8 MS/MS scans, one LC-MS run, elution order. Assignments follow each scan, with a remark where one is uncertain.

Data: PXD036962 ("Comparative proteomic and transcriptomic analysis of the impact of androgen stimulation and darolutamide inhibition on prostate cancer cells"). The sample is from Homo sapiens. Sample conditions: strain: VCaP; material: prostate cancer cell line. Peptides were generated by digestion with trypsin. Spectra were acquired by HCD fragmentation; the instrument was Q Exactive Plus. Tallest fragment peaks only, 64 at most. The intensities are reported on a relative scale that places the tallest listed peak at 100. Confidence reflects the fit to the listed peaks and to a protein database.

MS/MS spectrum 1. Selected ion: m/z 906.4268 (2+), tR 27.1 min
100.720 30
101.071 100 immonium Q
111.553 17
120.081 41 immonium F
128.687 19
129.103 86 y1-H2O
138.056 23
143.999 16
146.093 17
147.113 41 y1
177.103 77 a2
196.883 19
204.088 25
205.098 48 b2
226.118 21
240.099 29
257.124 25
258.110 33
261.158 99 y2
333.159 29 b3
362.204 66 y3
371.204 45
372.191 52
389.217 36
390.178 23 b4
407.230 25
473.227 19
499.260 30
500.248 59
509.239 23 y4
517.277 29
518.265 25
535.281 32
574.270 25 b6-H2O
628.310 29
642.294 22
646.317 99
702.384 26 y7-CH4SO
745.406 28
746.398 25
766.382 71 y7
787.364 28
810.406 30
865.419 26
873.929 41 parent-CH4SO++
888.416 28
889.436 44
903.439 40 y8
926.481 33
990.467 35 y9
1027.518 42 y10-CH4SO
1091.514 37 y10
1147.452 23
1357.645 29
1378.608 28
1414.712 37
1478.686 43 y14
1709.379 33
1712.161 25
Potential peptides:
1. GFQGTTQTSHGSLM[Oxidation]TNK picked at isotope +1 - near certain, 99%
Formula: C74H119N23O28S
Calculated monoisotopic mass: 1809.8316 Da
Source protein: Terminal nucleotidyltransferase 4B (TENT4B, Q8NDF8)
Species: Homo sapiens
Observed mass: 1810.839 Da (M+1 peak)
Order not shown by the fragments: G1-F2, T5-Q7, G11-L13

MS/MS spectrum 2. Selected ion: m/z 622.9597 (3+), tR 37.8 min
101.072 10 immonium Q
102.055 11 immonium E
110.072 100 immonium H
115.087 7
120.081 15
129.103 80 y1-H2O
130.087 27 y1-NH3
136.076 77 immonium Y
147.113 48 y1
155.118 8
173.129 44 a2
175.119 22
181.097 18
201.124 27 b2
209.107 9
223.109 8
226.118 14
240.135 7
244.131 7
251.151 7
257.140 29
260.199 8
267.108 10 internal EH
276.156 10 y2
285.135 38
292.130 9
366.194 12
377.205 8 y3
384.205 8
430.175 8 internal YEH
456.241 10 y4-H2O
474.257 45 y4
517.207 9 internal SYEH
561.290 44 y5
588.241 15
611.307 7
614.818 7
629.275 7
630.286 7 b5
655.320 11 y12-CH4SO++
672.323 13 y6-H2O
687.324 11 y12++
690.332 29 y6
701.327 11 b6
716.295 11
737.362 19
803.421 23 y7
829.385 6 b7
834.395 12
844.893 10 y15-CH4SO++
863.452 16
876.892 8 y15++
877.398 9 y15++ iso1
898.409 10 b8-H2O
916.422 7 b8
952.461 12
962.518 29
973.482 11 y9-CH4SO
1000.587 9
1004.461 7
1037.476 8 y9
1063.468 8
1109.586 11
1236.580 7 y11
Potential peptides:
1. LSYEHAQSM[Oxidation]IESPTEK picked at isotope +1 - near certain, 99%
Formula: C79H124N20O30S
Calculated monoisotopic mass: 1864.8513 Da
Source protein: DIS3-like exonuclease 2 (DIS3L2, Q8IYB7)
Species: Homo sapiens
Observed mass: 1865.857 Da (M+1 peak)
Order not shown by the fragments: Y3-E4

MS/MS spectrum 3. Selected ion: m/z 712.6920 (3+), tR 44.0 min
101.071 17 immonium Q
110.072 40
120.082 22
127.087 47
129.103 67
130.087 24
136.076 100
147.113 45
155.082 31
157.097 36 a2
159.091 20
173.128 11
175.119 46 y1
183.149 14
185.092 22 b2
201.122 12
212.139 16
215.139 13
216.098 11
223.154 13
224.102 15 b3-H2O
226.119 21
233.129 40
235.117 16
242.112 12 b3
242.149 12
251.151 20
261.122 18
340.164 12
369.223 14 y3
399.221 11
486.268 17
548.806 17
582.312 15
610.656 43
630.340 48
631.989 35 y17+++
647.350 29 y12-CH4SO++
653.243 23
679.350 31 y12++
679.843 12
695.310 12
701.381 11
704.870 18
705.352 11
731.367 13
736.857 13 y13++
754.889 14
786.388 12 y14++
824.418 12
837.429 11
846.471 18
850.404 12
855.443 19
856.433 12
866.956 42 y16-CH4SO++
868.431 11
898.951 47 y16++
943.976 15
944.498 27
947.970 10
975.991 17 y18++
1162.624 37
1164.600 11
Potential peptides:
1. SPGPPQVDGTPTM[Oxidation]SLERPPR picked at isotope +1 - very likely, 90%
Formula: C90H147N27O31S
Calculated monoisotopic mass: 2134.0477 Da
Source protein: Phosphoinositide 3-kinase adapter protein 1 (PIK3AP1, Q6ZUJ8)
Species: Homo sapiens
Observed mass: 2135.054 Da (M+1 peak)
Order not shown by the fragments: S1-P2, P5-Q6, G9-R17

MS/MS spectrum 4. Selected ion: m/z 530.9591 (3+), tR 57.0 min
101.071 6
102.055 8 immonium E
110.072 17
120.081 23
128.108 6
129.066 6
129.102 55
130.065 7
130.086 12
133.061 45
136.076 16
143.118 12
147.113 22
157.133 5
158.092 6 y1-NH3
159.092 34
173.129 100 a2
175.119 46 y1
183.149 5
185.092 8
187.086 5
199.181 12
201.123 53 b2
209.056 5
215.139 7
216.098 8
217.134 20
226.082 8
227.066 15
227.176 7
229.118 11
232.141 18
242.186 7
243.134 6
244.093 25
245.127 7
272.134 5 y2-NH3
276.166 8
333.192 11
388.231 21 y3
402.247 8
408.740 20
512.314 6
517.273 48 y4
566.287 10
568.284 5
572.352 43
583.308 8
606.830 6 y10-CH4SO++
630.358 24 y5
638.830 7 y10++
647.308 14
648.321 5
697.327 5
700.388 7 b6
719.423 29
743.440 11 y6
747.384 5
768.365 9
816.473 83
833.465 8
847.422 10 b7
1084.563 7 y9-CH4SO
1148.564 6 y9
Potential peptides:
1. SIIKEEM[Oxidation]LLEVNR picked at isotope +1 - near certain, 99%
Formula: C68H120N18O23S
Calculated monoisotopic mass: 1588.8494 Da
Source protein: Choline kinase alpha (CHKA, P35790)
Species: Homo sapiens
Observed mass: 1589.855 Da (M+1 peak)
Order not shown by the fragments: S1-I2, V11-N12

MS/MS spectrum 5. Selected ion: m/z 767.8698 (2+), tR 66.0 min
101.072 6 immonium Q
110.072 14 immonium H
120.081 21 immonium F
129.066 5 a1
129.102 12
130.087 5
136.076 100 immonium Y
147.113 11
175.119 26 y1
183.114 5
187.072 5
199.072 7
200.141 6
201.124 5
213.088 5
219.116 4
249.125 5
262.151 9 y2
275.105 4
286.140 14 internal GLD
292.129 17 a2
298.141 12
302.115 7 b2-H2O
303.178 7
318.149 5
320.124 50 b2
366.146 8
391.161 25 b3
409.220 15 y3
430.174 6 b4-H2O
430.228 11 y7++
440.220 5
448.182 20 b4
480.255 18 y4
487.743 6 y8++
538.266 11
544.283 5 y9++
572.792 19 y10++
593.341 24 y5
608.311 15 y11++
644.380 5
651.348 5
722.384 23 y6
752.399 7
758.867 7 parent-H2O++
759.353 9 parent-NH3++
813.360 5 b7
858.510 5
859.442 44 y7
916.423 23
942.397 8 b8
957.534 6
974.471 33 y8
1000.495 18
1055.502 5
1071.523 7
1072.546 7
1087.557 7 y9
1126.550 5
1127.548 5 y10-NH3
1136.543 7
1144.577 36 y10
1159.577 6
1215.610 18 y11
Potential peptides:
1. [Formyl]-QYAGLDHELAFSR - very likely, 90%
Formula: C68H99N19O22
Calculated monoisotopic mass: 1533.7212 Da
Precursor mass error: +2.5 ppm
Source protein: Sigma non-opioid intracellular receptor 1 (SIGMAR1, Q99720)
Species: Homo sapiens
Observed mass: 1533.725 Da
Order not shown by the fragments: Q1-Y2

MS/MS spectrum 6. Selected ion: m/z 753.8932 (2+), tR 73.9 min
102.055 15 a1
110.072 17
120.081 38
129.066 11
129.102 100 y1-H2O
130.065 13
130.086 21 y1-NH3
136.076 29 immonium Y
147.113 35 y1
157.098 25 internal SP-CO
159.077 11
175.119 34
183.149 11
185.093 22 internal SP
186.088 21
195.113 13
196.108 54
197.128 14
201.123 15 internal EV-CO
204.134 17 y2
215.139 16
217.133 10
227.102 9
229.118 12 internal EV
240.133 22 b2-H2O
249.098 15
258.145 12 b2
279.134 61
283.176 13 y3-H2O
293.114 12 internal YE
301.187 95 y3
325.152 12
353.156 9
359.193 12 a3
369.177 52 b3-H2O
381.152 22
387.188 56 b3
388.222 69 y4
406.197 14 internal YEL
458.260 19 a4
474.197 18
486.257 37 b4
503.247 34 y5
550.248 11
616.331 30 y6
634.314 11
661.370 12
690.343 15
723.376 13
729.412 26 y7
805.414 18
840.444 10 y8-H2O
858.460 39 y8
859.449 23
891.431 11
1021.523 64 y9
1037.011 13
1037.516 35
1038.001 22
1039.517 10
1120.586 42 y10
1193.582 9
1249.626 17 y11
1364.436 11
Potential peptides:
1. [Formyl]-TKEVYELLDSPGK - very likely, 90%
Formula: C67H107N15O24
Calculated monoisotopic mass: 1505.7613 Da
Precursor mass error: +7.0 ppm
Source protein: Bifunctional phosphoribosylaminoimidazole carboxylase/phosphoribosylaminoimidazole succinocarboxamide synthetase (PAICS, P22234)
Species: Homo sapiens
Observed mass: 1505.772 Da
Order not shown by the fragments: T1-K2

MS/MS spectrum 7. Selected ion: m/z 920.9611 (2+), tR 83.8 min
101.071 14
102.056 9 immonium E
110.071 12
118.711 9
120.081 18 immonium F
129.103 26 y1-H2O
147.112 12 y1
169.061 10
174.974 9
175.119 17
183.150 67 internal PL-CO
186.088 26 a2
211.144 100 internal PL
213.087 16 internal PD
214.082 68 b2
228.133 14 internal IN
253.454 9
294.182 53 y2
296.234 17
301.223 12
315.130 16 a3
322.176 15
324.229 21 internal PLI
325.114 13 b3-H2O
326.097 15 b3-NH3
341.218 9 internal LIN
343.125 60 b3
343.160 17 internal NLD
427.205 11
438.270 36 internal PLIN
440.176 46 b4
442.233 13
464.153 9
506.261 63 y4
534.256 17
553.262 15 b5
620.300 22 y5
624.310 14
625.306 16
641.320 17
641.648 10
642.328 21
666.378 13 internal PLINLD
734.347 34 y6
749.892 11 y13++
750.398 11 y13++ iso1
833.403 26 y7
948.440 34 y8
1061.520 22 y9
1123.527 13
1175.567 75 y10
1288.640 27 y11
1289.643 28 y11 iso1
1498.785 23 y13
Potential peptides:
1. [Formyl]-NAEPLINLDVNNPDFK - likely, 80%
2. something else - long shot, 20%
Observed mass: 1839.908 Da

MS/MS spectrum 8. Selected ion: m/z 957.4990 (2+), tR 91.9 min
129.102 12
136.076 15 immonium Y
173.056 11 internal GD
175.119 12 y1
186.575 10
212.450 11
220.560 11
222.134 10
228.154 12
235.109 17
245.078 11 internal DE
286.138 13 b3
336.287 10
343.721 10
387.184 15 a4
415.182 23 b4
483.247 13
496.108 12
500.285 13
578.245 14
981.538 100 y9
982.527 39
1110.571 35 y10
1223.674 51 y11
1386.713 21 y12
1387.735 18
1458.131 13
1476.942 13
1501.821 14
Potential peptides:
1. IGDELYLEPLED[Dehydrated]GLSLR - long shot, 30%
2. IGDELYLEPLE[Dehydrated]DGLSLR - long shot, 5%
3. IGDELYLEPLEDGLS[Dehydrated]LR - long shot, 5%
4. something else - toss-up, 60%
Observed mass: 1912.983 Da